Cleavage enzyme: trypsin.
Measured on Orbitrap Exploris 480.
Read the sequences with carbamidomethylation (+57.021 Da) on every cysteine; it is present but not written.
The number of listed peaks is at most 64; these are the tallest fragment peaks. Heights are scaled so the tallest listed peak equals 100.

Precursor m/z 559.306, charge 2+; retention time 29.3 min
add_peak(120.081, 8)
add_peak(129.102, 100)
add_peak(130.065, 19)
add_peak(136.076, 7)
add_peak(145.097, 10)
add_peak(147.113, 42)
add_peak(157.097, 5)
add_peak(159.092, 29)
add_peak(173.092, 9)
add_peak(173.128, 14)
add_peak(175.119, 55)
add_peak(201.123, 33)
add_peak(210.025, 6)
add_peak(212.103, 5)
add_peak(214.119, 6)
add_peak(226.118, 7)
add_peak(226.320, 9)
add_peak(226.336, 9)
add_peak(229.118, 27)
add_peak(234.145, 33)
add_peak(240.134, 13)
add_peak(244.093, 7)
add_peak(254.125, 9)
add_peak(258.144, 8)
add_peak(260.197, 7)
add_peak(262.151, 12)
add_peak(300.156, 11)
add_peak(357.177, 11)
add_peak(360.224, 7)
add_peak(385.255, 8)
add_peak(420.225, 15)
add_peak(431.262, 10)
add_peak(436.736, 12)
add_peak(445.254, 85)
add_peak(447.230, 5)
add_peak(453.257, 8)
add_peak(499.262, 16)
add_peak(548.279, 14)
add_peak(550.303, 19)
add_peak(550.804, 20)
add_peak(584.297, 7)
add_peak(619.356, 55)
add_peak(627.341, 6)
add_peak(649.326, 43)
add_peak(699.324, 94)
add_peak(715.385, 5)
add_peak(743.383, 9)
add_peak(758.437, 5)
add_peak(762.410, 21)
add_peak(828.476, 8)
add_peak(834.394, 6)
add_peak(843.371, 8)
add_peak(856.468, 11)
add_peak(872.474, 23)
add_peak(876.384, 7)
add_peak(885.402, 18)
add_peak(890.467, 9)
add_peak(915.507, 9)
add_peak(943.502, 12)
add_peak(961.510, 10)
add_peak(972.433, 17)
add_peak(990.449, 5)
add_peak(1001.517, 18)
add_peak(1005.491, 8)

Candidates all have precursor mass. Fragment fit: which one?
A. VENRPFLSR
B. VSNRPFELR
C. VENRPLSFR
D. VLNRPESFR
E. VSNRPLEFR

It's A: VENRPFLSR.

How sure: 90%
Interpreted peaks:
imm(F): 120.081
y1: 175.119
a2: 201.123
b2: 229.118
y2: 262.151
b7-NH3++: 420.225
y7-NH3++: 436.736
y7++: 445.254
b4: 499.262
p-H2O++: 550.303
p-H2O++ 13C: 550.804
y5: 619.356
a6: 715.385
b6: 743.383
y6-NH3: 758.437
a7: 828.476
b7: 856.468
y7-NH3: 872.474
a8: 915.507
b8: 943.502
y8-NH3: 1001.517
Apparently also in the isolation window: RAPQMDWSK [z=2] - y1 147.113, y2 234.145, b4 453.257, b5 584.297, b6 699.324, b7 885.402, b8 972.433